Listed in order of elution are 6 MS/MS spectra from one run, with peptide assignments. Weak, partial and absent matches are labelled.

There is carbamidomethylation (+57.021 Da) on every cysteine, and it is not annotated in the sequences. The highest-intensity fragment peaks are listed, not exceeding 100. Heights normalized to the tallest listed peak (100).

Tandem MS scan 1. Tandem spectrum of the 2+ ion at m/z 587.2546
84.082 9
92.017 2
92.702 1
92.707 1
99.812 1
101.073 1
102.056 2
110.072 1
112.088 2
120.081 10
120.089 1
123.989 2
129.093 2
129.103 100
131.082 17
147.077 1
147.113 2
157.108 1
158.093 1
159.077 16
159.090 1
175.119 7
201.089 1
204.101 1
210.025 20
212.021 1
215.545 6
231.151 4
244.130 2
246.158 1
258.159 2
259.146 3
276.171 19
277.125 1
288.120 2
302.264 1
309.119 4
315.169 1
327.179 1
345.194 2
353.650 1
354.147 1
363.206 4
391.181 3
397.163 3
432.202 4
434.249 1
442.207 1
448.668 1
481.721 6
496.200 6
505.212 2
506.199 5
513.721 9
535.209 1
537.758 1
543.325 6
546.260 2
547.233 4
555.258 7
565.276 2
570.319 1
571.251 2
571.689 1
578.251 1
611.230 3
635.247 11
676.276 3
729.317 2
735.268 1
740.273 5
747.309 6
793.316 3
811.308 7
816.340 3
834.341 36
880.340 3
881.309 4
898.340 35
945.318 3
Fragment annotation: -
Rank 1: unknown
Observed mass: 1172.495 Da

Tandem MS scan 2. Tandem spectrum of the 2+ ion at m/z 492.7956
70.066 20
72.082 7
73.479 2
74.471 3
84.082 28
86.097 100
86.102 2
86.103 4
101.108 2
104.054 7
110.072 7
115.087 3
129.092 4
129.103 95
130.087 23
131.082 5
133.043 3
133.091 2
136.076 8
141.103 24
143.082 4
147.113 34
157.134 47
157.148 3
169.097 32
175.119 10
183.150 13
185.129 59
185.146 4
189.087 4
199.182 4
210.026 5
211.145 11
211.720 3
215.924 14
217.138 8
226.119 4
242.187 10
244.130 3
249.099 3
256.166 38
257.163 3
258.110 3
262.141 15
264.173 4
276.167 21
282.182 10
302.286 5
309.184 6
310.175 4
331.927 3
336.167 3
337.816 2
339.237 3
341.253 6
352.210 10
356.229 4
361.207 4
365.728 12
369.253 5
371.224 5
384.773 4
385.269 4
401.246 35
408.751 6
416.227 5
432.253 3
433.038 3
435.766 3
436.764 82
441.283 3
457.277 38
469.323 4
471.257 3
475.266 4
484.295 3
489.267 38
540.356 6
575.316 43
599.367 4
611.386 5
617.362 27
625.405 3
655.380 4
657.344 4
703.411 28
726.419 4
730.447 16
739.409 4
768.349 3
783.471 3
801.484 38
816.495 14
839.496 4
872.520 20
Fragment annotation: 70.066 is imm. P, 84.082 is imm. K-NH3, 86.097 is imm. L/I, 101.108 is imm. K, 141.103 is a2, 169.097 is b2, 175.119 is y1, 264.173 is b3-H2O, 276.167 is y2, 282.182 is b3, 339.237 is PLK internal, 352.210 is y6^2, 408.751 is y7^2, 457.277 is y8^2, 575.316 is y5, 703.411 is y6, 816.495 is y7
Rank 1: APLKGLETR [75%]; else anything else [25%]
Observed mass: 983.577 Da
Looks chimeric with: IAALKGAVDK (2+), giving 147.113 is y1, 185.129 is b2, 256.166 is b3, 262.141 is y2, 361.207 is y3, 369.253 is b4, 489.267 is y5, 617.362 is y6, 625.405 is b7, 730.447 is y7, 801.484 is y8, 839.496 is b9, 872.520 is y9

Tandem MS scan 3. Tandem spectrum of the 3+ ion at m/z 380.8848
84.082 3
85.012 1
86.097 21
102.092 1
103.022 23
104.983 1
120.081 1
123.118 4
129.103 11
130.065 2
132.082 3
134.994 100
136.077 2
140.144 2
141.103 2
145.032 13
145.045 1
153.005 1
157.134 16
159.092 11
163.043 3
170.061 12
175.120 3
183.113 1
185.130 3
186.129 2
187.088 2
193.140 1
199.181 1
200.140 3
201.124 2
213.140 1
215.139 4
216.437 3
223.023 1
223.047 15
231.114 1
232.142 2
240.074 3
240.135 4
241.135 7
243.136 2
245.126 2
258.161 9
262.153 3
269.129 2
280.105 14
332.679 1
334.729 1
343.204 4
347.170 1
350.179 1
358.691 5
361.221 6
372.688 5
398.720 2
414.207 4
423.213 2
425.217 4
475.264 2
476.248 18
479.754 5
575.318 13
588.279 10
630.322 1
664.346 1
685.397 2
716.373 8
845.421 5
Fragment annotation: 84.082 is imm. K-NH3, 86.097 is imm. L/I, 175.120 is y1, 200.140 is a2, 232.142 is y2, 343.204 is y6^2, 347.170 is y3, 398.720 is y7-H2O^2, 475.264 is y4, 685.397 is y6
Rank 1: NLVEPLKDGR [45%]; else anything else [55%]
Observed mass: 1139.633 Da
Looks chimeric with: AIIEKYYSR (3+), giving 185.130 is b2, 262.153 is y2, 425.217 is y3, 588.279 is y4, 716.373 is y5, 845.421 is y6

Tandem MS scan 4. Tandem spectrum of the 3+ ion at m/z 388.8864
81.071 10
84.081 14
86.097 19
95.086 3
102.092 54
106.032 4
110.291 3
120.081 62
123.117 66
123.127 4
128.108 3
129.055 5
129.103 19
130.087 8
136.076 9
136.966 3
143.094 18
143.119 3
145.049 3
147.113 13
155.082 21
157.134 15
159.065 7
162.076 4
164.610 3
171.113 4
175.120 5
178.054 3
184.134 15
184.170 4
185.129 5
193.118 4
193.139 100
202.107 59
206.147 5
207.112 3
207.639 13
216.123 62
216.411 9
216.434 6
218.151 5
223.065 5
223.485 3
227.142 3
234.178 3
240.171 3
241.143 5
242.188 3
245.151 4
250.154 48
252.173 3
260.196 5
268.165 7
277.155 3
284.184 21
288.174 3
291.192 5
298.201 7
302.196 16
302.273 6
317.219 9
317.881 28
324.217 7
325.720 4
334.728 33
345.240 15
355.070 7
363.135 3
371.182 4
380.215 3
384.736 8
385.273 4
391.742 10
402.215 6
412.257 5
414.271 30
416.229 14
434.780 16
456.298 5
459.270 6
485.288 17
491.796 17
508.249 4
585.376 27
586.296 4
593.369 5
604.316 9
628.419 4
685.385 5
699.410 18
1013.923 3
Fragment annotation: 84.081 is imm. K-NH3, 86.097 is imm. L/I, 120.081 is imm. F, 129.103 is y1-H2O, 130.087 is y1-NH3, 147.113 is y1, 207.639 is y4^2, 242.188 is y2-H2O, 260.196 is y2, 317.219 is y3, 414.271 is y4, 586.296 is b5-H2O, 604.316 is b5
Rank 1: K(me)LTCSFPGIK [75%]; else anything else [25%]
Observed mass: 1163.637 Da

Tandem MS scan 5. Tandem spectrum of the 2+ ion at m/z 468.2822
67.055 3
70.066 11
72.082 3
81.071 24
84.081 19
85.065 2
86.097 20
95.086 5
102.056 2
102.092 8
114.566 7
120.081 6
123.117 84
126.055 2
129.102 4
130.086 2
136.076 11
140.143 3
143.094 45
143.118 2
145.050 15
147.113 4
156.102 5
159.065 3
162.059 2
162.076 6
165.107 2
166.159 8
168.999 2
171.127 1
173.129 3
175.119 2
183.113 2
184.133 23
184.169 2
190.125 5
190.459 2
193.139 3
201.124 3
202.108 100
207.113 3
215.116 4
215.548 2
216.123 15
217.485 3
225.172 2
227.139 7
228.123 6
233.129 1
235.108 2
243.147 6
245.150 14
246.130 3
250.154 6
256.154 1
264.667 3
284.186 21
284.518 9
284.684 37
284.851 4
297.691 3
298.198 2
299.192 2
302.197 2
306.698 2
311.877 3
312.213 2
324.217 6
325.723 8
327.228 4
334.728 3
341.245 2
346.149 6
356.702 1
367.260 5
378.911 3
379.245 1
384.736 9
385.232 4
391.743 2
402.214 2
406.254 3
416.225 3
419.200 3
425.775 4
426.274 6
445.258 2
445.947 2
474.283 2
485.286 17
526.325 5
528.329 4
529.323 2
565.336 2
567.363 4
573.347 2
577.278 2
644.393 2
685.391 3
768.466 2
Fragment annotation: -
Rank 1: unassigned
Observed mass: 934.550 Da

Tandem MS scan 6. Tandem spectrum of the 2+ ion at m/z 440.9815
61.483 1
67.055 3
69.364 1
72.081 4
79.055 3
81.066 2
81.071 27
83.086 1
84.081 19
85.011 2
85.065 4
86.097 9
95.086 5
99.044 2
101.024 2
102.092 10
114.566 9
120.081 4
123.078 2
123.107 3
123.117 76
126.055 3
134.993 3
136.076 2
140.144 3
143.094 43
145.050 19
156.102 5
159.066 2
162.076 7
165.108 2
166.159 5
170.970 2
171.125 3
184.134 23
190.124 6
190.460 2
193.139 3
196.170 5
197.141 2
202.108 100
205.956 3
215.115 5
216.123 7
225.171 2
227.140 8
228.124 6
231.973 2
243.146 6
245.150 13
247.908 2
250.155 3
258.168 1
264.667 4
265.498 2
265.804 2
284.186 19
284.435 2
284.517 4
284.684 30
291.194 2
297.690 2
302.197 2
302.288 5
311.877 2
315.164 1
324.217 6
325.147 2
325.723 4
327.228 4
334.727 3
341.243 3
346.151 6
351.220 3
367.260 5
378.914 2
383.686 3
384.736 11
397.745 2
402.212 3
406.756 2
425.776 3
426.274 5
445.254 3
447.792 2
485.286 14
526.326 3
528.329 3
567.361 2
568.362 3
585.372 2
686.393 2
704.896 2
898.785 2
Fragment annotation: -
Rank 1: unidentified
Observed mass: 879.948 Da

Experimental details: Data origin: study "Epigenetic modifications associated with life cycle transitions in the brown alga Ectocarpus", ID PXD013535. This sample is of Ectocarpus siliculosus origin. Conditions of this sample: strain: Ec32; material: histones from isolated nuclei; extract: acid-extracted histones, SDS-PAGE gel band, protease digest. Protease used: trypsin. For these measurements the instrument was Q Exactive HF-X and fragmentation was done by HCD.